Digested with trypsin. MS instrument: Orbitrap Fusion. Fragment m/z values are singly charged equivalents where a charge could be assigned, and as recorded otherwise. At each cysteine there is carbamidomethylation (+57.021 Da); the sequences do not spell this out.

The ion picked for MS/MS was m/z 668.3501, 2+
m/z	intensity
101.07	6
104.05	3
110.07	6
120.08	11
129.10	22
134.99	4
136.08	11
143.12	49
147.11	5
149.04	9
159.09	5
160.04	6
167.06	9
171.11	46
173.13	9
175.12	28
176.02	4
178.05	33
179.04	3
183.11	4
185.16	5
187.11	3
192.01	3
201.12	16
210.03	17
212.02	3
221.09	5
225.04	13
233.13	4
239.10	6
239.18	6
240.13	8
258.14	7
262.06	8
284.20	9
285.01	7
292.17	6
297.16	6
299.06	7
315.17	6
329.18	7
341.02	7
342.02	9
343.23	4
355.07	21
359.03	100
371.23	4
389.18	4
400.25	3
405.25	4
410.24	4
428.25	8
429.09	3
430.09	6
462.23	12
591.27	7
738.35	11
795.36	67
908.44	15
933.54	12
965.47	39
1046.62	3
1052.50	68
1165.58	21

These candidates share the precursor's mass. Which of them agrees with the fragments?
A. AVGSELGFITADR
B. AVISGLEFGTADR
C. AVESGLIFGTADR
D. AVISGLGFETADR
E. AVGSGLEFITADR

D, peptide AVISGLGFETADR. Matched b and y ions: 5 for A, 11 for B, 4 for C, 13 for D and 5 for E.

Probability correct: 99%
Fragment matches: 120.08 immonium F, 143.12 a2, 171.11 b2, 173.13 int IS-28, 175.12 y1, 183.11 int IS-18, 201.12 int IS, 240.13 int ISG-18, 258.14 int ISG, 284.20 b3, 315.17 int SGLG, 343.23 a4, 371.23 b4, 389.18 y7-18(2+), 410.24 b5-18, 428.25 b5, 462.23 y4, 591.27 y5, 738.35 y6, 795.36 y7, 908.44 y8, 965.47 y9, 1052.50 y10, 1165.58 y11